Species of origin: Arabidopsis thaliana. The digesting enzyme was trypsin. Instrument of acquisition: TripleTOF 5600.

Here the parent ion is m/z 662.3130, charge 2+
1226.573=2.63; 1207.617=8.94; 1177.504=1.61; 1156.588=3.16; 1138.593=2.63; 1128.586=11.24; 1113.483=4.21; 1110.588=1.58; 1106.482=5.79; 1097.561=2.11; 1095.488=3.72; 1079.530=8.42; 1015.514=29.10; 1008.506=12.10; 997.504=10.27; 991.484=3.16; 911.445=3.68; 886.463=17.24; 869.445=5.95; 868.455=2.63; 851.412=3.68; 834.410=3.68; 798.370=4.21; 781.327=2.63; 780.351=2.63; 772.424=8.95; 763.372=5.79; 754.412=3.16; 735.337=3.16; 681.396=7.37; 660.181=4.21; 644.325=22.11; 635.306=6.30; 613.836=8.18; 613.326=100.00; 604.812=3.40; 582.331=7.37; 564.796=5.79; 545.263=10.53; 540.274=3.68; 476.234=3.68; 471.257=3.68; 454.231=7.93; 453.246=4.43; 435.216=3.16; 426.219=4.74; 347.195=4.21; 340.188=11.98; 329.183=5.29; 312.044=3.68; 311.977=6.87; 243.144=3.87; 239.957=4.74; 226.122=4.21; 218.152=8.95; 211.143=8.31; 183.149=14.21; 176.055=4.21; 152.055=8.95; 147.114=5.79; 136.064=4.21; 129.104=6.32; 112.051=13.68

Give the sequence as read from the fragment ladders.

The uncharged mass of the precursor at m/z 662.3130 (2+) is 1322.611 Da.

y series (read from the C-terminus; start 19.018, water plus a proton):
y1 147.114: +128.096 = K
y2 218.152: +71.038 = A
y3 347.195: +129.043 = E
y4 476.234: +129.039 = E
y? 1113.483: +637.249 = a gap, left open
y? 1226.573: +113.090 = L/I
From the final y ion to the whole peptide (MH+): 97.05 = P

In the b series, reading runs from the N-terminus and begins at a proton (1.007):
b2 211.143: +210.136 = a gap consistent with L/I + P
b3 340.188: +129.045 = E
b4 454.231: +114.043 = N
b5 582.331: +128.100 = K
b6 681.396: +99.065 = V
b? 1106.482: +425.086 = a gap, left open
b? 1177.504: +71.022 = A
Last b ion to MH+ minus water: 128.10 = K

Between the cleavages of b 681.396 and y 476.234, by the precursor mass: 167.00 = S(+79.97)

Peptide match PLENKVS[+79.9663]EEAK; calc. mass 1322.612 Da. The masses do not tell L from I, so that choice is not read from the ladders.

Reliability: 99%
Annotation:
613.33  precursor-H3PO4++
1015.51  y(9)-H3PO4
644.33  y(6)-H3PO4
886.46  y(8)-H3PO4
183.15  a(2)
1008.51  b(9)-H3PO4
340.19  b(3)
1128.59  y(10)-H3PO4
545.26  y(5)-H3PO4
218.15  y(2)
772.42  y(7)-H3PO4
1079.53  b(10)-H3PO4
211.14  b(2)
454.23  b(4)
582.33  b(5)
681.40  b(6)
129.10  y(1)-H2O
147.11  y(1)
564.80  y(10)-H3PO4++
1106.48  b(9)
329.18  y(3)-H2O
347.20  y(3)
1113.48  y(9)
1095.49  y(9)-H2O
471.26  internal ENKV
476.23  y(4)
540.27  b(10)-H3PO4++
1226.57  y(10)
1177.50  b(10)